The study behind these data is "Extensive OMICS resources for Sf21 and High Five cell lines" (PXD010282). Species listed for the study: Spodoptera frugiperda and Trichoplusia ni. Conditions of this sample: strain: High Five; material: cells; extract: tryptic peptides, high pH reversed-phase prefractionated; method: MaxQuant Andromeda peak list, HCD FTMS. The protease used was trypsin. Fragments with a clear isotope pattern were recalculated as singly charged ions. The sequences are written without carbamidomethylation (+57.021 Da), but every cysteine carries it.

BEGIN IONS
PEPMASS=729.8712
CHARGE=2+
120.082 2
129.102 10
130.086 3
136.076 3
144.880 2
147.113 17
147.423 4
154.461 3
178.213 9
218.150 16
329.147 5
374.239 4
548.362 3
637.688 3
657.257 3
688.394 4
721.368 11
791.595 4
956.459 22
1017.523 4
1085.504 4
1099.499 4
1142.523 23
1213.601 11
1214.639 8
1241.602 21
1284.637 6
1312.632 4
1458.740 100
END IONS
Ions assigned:
| m/z | ion |
|---|---|
| 1458.740 | p |
| 1142.523 | b10 |
| 956.459 | b8 |
| 1241.602 | b11 |
| 147.113 | y1 |
| 218.150 | y2 |
| 1213.601 | a11 |
| 129.102 | y1-H2O |
| 1284.637 | a12 |
| 329.147 | b3 |
| 1312.632 | b12 |
| 1085.504 | b9 |
| 1017.523 | y9 |
| 374.239 | y4 |
| 130.086 | y1-NH3 |
Potential peptides: {"[+43.0058]-GEVIRGWDEGVAK": "85%"}
Modified residues: carbamylation on the N-terminus
Molecular formula: C63H99N19O21
Precursor mass error: +1.1 ppm
Matched intensity: 80%
Observed mass: 1457.728 Da
Residues whose order the peaks leave open: G1-V3, R5-D8